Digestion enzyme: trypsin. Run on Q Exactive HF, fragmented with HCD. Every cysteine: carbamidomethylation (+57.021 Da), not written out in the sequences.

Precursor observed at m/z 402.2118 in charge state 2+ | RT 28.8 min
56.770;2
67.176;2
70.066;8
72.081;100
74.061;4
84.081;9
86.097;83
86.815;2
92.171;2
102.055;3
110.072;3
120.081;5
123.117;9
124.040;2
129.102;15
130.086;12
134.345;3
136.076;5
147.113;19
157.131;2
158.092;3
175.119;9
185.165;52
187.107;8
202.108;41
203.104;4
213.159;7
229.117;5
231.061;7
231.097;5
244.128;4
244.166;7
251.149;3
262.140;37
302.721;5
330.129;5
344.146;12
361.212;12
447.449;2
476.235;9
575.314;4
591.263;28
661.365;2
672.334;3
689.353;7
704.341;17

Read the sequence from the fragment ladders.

Precursor m/z 402.2118 at 2+ works out to 802.409 Da neutral mass.

In the y series, reading runs from the C-terminus and begins at water plus a proton (19.018):
y1 147.113: +128.095 = K
y2 262.140: +115.027 = D
y3 361.212: +99.072 = V
y4 476.235: +115.023 = D
y5 591.263: +115.028 = D
y6 704.341: +113.078 = L/I
Step from the last y ion to MH+: 99.08 = V

Matched peptide: VLDDVDK. Calculated mass: 802.407 Da. The mass differences alone cannot distinguish L from I.

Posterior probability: 99%
Explained peaks: immonium V 72.08, immonium L/I 86.10, a2 185.17, y2 262.14, y5 591.26, y1 147.11, y6 704.34, y1-H2O 129.10, y3 361.21, internal LDD 344.15, y1-NH3 130.09, immonium K-NH3 84.08, y4 476.24, internal DD 231.06, b2 213.16, internal DDV 330.13, internal LD 229.12, y2-H2O 244.13